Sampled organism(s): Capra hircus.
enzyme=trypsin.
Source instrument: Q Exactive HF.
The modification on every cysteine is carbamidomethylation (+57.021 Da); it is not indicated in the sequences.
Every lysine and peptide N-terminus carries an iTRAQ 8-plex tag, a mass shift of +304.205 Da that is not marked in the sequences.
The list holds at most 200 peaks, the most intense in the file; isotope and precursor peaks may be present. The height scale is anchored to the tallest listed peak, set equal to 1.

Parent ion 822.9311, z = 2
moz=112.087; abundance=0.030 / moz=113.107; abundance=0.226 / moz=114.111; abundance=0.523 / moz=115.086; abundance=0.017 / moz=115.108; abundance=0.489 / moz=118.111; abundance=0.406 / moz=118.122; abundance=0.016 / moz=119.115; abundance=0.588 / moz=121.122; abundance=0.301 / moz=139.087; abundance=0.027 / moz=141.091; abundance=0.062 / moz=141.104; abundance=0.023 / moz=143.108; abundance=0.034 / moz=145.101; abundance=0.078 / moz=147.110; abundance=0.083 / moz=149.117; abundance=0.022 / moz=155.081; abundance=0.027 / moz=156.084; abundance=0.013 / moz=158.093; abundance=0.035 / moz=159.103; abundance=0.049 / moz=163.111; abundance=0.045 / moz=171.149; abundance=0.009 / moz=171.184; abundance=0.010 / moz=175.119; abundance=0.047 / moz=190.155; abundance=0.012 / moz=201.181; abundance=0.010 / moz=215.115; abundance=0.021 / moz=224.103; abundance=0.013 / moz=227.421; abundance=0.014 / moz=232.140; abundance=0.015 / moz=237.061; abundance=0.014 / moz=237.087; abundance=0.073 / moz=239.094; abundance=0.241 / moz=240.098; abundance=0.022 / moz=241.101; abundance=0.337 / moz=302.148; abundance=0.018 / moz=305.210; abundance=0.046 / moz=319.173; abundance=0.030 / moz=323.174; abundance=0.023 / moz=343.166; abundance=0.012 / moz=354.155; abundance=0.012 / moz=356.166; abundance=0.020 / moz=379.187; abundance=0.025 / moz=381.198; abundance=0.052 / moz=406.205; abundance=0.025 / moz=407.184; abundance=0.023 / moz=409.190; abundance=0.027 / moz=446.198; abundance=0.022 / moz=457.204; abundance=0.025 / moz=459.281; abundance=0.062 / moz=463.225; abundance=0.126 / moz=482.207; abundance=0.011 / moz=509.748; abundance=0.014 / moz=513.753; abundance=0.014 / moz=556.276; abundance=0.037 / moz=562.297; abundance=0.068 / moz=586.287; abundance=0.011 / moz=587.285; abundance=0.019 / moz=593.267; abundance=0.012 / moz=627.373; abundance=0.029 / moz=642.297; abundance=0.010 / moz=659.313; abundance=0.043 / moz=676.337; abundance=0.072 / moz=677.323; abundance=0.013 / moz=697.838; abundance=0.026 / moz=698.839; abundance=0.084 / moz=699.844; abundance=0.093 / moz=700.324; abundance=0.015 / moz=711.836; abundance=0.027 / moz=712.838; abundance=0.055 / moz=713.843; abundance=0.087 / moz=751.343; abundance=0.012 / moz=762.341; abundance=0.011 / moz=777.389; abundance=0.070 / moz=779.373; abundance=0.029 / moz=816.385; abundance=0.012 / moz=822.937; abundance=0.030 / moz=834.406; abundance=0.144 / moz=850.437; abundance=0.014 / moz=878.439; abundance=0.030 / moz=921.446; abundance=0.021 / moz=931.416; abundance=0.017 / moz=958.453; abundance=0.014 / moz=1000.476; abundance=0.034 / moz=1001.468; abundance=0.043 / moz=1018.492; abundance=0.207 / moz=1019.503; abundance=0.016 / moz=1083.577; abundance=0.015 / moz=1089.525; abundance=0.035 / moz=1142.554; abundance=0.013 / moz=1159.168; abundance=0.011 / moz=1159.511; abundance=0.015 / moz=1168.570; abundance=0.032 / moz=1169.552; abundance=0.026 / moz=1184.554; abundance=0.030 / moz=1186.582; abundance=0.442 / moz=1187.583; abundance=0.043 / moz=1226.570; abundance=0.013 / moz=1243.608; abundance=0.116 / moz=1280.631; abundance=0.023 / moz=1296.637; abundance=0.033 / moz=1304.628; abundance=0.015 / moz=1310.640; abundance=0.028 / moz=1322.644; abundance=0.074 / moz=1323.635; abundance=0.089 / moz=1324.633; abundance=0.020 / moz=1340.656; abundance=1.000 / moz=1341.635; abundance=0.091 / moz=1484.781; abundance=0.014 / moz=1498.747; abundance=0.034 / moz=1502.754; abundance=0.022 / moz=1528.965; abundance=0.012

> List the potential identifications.
PGPAPSGTNVGSSGR, 0.99

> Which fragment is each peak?
119.115,reporter
114.111,reporter
115.108,reporter
1186.582,y13
118.111,reporter
121.122,reporter
113.107,reporter
1018.492,y11
834.406,y9
463.225,y5
1243.608,y14
676.337,y7
777.389,y8
562.297,y6
459.281,b2
175.119,y1
305.210,tag ion
659.313,y7-NH3
1187.583,y13 13C
1001.468,y11-NH3
556.276,int PSGTNV
158.093,y1-NH3
1089.525,y12
1000.476,y11-H2O
1168.570,y13-H2O
822.937,precursor²⁺
319.173,y3
112.087,immonium R-NH3
627.373,b4
409.190,y9-NH3²⁺
1169.552,y13-NH3
406.205,y4
457.204,int PSGTN
323.174,int GPAP
446.198,y5-NH3
215.115,y2-NH3
921.446,y10
302.148,y3-NH3
118.122,reporter
1019.503,y11 13C
232.140,y2
1083.577,b9
509.748,y11²⁺
1226.570,y14-NH3
816.385,y9-H2O

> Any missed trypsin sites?
Zero.

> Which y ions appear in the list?
y1, y2, y3, y4, y5, y6, y7, y8, y9, y10, y11, y12, y13 and y14.

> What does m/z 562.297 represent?
m/z 562.297 = y6; the last 6 residues (VGSSGR), charge 1+.